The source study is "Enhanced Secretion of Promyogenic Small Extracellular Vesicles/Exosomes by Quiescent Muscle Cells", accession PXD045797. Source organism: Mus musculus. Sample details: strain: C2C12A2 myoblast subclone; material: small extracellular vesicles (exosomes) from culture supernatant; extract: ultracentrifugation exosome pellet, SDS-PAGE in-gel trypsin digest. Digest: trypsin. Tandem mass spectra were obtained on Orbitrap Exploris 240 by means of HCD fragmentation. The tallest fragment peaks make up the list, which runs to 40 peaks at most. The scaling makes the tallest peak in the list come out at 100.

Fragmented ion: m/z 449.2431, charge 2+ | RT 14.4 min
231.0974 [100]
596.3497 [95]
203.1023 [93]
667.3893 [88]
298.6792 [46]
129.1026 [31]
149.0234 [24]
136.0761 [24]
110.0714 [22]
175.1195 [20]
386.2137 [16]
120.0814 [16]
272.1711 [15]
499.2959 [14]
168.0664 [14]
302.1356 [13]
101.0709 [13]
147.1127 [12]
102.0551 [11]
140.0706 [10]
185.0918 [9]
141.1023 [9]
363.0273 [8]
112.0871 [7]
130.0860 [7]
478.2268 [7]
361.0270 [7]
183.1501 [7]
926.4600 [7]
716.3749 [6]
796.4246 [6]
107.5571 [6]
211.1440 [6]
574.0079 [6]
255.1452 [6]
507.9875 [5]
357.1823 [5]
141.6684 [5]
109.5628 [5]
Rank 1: TEAPLNPR
Est. probability: 0.99
Mods: none
Calculated monoisotopic mass: 896.4716 Da
Mass error: +0.1 ppm
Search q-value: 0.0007
Protein match: Alpha-centractin (Actr1a, P61164)
Protein positions: 111-118
Peptide ends: one end was not made by the enzyme
Stretches of unproven order: none
Fragment ions:
- b2, 231.0974
- y5, 596.3497
- a2, 203.1023
- y6, 667.3893
- y5(2+), 298.6792
- y1, 175.1195
- y3, 386.2137
- y2, 272.1711
- y4, 499.2959
- b3, 302.1356
- imm. E, 102.0551
- imm. R-17, 112.0871
- int. PL-28, 183.1501
- y7, 796.4246
- int. PL, 211.1440
- y2-17, 255.1452